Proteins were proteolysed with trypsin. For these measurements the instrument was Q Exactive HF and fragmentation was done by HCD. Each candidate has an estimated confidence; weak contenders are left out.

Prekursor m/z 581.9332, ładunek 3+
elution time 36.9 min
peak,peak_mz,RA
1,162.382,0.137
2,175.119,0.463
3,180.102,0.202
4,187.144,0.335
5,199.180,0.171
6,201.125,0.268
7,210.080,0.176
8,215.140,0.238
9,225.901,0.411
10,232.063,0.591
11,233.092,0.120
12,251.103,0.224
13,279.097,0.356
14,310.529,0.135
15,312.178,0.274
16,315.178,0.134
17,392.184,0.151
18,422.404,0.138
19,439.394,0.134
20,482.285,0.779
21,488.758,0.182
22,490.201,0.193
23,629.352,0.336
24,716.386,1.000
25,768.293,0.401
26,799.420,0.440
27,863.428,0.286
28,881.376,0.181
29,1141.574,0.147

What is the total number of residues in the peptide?
14 residues.

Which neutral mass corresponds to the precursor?
1742.778 Da, the result of (m/z minus 1.00728) times 3.

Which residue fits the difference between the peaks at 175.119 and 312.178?
Observed difference: 137.059. Matching residue: histidine (H). Residue mass: 137.059.

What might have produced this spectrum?
YDLM[Oxidation]NDLM[Oxidation]SFGIHR, probability 95%; YDIM[Oxidation]NDLM[Oxidation]SFGIHR, probability 5%

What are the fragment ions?
- 175.119: y1
- 251.103: a2
- 279.097: b2
- 312.178: y2
- 315.178: y5++
- 392.184: b3
- 482.285: y4
- 488.758: y8++
- 490.201: int(DLM[Oxidation]N)
- 629.352: y5
- 716.386: y6
- 768.293: b6
- 799.420: y7-CH4SO
- 863.428: y7
- 881.376: b7
- 1141.574: y10-CH4SO

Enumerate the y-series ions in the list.
y1, y2, y4, y5, y6, y7 and y8.

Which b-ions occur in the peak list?
b2, b3, b6 and b7.

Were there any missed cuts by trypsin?
None were missed.